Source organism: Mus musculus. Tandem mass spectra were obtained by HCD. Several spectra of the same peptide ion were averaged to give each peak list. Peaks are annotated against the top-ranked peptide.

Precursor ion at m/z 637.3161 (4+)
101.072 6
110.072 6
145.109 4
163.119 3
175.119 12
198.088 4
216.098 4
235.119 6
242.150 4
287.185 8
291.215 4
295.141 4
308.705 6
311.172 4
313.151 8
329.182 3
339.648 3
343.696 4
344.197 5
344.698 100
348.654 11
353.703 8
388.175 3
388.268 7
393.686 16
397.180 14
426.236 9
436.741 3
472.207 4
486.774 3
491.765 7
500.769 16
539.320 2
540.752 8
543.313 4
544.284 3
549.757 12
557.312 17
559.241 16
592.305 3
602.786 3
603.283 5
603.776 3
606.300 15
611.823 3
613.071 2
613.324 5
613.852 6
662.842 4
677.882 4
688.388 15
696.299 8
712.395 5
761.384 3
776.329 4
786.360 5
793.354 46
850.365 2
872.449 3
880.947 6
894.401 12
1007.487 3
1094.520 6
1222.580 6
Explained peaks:
175.119  y1
472.207  y3
559.241  y4
696.299  y5
348.654  y5 2+
793.354  y6
397.180  y6 2+
894.401  y7
1007.487  y8
1094.520  y9
1222.580  y10
880.947  y15 2+
786.360  b4
393.686  b4 2+
549.757  b7 2+
606.300  b8 2+
662.842  b9 2+
339.648  y5-H2O 2+
776.329  y6-NH3
388.175  y6-H2O 2+
602.786  y10-H2O 2+
603.283  y10-NH3 2+
287.185  b3-H3PO4 2+
688.388  b4-H3PO4
344.698  b4-H3PO4 2+
436.741  b6-H3PO4 2+
500.769  b7-H3PO4 2+
540.752  b7-H2O 2+
557.312  b8-H3PO4 2+
613.852  b9-H3PO4 2+
677.882  b10-H3PO4 2+
761.384  b11-H2O 2+
198.088  int. SQ-H2O
216.098  int. SQ
235.119  int. PH
242.150  int. QL
295.141  int. PSQ-H2O
311.172  int. SQL-H2O
313.151  int. PSQ
329.182  int. SQL
426.236  int. PSQL
539.320  int. PSQLI
101.072  immonium Q
110.072  immonium H
145.109  tag ion
603.776  y10-NH3 2+ isotope
Call: [iTRAQ4plex]-S[Phospho]K[iTRAQ4plex]SDPSQLIQSLTPHSC[Carbamidomethyl]HR
Estimated confidence: 80%
Other candidates: [iTRAQ4plex]-SK[iTRAQ4plex]S[Phospho]DPSQLIQSLTPHSC[Carbamidomethyl]HR, probability 20%